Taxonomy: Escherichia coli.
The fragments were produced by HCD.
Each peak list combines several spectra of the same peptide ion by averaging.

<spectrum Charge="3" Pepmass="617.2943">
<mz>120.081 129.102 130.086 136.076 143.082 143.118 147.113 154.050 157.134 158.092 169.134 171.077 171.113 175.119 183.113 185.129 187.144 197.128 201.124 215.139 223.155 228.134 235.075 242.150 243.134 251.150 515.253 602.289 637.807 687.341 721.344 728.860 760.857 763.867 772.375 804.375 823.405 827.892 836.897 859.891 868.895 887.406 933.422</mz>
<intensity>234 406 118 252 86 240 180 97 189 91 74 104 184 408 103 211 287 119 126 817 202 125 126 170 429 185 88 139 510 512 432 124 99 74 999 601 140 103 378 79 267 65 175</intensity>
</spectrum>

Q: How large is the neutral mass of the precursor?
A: It comes to 1848.861 Da, via (m/z − 1.00728) × 3.

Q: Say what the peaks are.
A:
- 175.119: y1
- 721.344: y5
- 933.422: y7
- 602.289: y9(2+)
- 637.807: y10(2+)
- 687.341: y11(2+)
- 760.857: y12(2+)
- 804.375: y13(2+)
- 868.895: y14(2+)
- 243.134: b2
- 158.092: y1-17
- 728.860: y12-64(2+)
- 772.375: y13-64(2+)
- 836.897: y14-64(2+)
- 859.891: y14-18(2+)
- 215.139: a2
- 143.118: internal VA-28
- 171.113: internal VA
- 183.113: internal IS-18
- 201.124: internal IS
- 235.075: internal SM(+15.99)

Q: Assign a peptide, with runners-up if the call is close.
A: IESM(+15.99)VANRPDWC(+57.02)ISR (99%)

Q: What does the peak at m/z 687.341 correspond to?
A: The m/z 687.341 peak is y11(2+), meaning the last 11 residues (VANRPDWCISR), charge 2+.